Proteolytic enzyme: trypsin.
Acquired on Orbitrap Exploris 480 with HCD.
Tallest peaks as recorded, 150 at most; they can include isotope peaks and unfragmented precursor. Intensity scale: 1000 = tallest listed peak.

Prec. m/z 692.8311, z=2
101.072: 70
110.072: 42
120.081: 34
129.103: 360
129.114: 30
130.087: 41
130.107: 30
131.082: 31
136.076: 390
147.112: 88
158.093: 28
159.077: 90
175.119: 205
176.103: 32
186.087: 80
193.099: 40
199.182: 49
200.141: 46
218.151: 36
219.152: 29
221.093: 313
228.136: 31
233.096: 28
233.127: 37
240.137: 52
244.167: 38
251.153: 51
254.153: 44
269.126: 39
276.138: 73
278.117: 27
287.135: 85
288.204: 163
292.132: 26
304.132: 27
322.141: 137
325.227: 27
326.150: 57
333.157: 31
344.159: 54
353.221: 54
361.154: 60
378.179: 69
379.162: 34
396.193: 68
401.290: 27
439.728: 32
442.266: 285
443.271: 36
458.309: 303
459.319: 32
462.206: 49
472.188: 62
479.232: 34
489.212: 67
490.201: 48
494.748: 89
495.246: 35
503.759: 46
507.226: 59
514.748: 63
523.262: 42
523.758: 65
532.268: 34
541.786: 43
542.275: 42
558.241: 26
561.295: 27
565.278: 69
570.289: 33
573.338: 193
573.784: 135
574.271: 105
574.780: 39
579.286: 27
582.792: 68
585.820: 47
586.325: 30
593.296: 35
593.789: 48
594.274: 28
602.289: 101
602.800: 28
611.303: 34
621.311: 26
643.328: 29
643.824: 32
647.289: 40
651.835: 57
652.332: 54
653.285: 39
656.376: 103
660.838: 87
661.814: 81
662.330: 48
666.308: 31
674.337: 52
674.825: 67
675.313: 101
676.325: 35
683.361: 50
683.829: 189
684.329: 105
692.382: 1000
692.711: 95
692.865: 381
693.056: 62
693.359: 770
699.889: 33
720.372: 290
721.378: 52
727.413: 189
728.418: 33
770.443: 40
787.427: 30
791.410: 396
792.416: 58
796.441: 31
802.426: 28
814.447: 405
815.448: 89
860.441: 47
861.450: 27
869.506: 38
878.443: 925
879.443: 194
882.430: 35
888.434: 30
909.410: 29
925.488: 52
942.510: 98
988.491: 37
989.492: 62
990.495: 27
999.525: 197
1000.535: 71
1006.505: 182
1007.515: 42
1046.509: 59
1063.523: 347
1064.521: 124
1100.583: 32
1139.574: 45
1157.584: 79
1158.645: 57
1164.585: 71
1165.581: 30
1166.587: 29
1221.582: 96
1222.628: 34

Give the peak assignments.
175.119: y(1) +R
288.204: y(2) +I
401.290: y(3) +I
458.309: y(4) +G
573.338: y(5) +D
720.372: y(6) +M[Oxidation]
791.410: y(7) +A
878.443: y(8) +S
439.728: y(8)++
1006.505: y(9) +Q
503.759: y(9)++
1063.523: y(10) +G
532.268: y(10)++
1164.585: y(11) +T
582.792: y(11)++
1221.582: y(12) +G
611.303: y(12)++
221.093: b(2) +YG
322.141: b(3) +T
379.162: b(4) +G
507.226: b(5) +Q
158.093: y(1)-NH3
656.376: y(6)-CH4SO
727.413: y(7)-CH4SO
814.447: y(8)-CH4SO
860.441: y(8)-H2O
942.510: y(9)-CH4SO
988.491: y(9)-H2O
494.748: y(9)-H2O++
999.525: y(10)-CH4SO
1046.509: y(10)-NH3
523.262: y(10)-H2O++
523.758: y(10)-NH3++
573.784: y(11)-H2O++
574.271: y(11)-NH3++
602.289: y(12)-H2O++
304.132: b(3)-H2O
361.154: b(4)-H2O
489.212: b(5)-H2O
490.201: b(5)-NH3
647.289: b(7)-H2O
193.099: a(2)
660.838: precursor-CH4SO++
683.829: precursor-H2O++
131.082: int(GT-CO)
159.077: int(GT)
186.087: int(GQ)
269.126: int(TGQ-H2O)
287.135: int(TGQ)
344.159: int(GTGQ)
101.072: imm. Q
129.114: imm. R
136.076: imm. Y
495.246: y(9)-H2O++ iso1
684.329: precursor-H2O++ iso1
721.378: y(6) iso1
728.418: y(7)-CH4SO iso1
792.416: y(7) iso1
815.448: y(8)-CH4SO iso1
861.450: y(8)-H2O iso1
879.443: y(8) iso1
1000.535: y(10)-CH4SO iso1
1007.515: y(9) iso1
1064.521: y(10) iso1
1165.581: y(11) iso1
1166.587: y(11) iso2

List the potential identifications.
YGTGQSAM[Oxidation]DGIIR 99%

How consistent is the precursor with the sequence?
Theory gives m/z 692.8299; the error is then +1.7 ppm.

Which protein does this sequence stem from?
S-inosyl-L-homocysteine hydrolase (ahcY, Q6LYR8, Methanococcus maripaludis), residues 185 to 197.

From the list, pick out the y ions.
y1, y2, y3, y4, y5, y6, y7, y8, y9, y10, y11 and y12.